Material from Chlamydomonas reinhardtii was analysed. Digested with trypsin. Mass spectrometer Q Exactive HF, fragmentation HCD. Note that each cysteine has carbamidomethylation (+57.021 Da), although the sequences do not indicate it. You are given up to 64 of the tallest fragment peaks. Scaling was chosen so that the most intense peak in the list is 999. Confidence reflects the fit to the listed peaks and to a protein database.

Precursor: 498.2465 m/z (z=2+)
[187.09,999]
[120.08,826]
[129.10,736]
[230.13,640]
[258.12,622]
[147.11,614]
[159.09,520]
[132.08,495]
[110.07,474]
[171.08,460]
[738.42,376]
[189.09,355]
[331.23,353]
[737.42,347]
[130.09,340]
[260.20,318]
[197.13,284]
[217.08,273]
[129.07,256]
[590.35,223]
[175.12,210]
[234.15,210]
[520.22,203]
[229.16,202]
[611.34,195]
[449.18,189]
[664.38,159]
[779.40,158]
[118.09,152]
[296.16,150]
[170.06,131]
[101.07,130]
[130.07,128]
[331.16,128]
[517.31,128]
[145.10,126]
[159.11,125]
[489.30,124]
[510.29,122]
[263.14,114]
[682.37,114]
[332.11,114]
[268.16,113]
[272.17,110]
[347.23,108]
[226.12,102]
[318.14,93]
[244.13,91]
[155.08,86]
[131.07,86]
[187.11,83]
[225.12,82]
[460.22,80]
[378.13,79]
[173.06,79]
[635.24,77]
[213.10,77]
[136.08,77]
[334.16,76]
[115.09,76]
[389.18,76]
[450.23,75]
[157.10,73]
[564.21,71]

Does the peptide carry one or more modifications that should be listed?
No modifications to list.

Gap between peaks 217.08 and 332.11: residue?
Between the peaks lies a gap of 115.03, matching aspartate (D), for which the residue mass is 115.03.

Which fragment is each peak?
147.11 = y1 | 260.20 = y2 | 331.23 = y3 | 517.31 = y4 | 664.38 = y5 | 779.40 = y6 | 217.08 = b2 | 332.11 = b3 | 129.10 = y1-H2O | 130.09 = y1-NH3 | 189.09 = a2 | 378.13 = DDF internal | 449.18 = DFW internal | 520.22 = DFWA internal | 564.21 = DDFW internal | 120.08 = Imm-F | 159.09 = Imm-W

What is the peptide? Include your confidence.
TDDFWAIK (confidence 99%)

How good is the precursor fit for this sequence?
Against the calculated m/z of 498.2453, the error is +2.5 ppm.

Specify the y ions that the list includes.
y1, y2, y3, y4, y5 and y6.

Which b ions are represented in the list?
b2 and b3.

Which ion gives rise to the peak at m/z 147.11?
m/z 147.11: y1, the last residue (K), charge 1+.